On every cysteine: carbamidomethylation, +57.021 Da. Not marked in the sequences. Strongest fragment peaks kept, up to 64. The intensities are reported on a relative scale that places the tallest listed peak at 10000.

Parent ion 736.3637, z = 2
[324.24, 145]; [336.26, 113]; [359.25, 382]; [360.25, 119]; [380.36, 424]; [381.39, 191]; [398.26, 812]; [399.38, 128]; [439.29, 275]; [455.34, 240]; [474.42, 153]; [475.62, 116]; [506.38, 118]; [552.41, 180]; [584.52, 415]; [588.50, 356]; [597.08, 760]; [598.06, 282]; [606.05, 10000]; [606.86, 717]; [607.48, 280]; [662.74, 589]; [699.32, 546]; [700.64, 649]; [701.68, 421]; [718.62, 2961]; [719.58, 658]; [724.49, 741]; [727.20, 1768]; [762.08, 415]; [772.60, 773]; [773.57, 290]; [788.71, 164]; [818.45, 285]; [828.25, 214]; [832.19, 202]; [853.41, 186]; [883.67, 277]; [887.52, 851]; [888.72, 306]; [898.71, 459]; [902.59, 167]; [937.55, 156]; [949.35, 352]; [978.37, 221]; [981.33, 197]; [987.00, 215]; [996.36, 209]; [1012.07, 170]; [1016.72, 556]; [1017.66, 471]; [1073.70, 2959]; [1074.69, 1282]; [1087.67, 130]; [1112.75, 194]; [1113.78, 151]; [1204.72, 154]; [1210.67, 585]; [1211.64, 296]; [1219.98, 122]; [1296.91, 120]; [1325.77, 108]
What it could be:
1. FIHGEDALNDAIR isolated at M+1 (low, 40%)
2. FIHGEDALN[+0.9840]DAIR (very low, 35%)
3. something unlisted (very low, 25%)
Peak identities (first sequence): [(359.25, "y3"), (360.25, "y3+i"), (380.36, "b3-H2O"), (398.26, "b3"), (399.38, "b3+i"), (455.34, "b4"), (584.52, "b5"), (588.50, "y5"), (606.05, "y11²⁺"), (662.74, "y12²⁺"), (699.32, "b6"), (727.20, "p-H2O²⁺"), (772.60, "y7"), (773.57, "y7+i"), (883.67, "b8"), (887.52, "y8"), (888.72, "y8+i"), (1016.72, "y9"), (1073.70, "y10"), (1074.69, "y10+i"), (1210.67, "y11"), (1211.64, "y11+i")]

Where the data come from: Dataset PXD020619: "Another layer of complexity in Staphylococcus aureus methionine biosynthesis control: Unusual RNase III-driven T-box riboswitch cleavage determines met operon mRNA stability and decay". Source species: Staphylococcus aureus subsp. aureus str. Newman. Sample conditions: strain: Newman; material: cells; medium: chemically defined medium without methionine; treatment: methionine addition after methionine deprivation; dose: 10 mM methionine. Protease for the digest: trypsin. Fragments were measured at unit resolution, so match them within 0.5 m/z.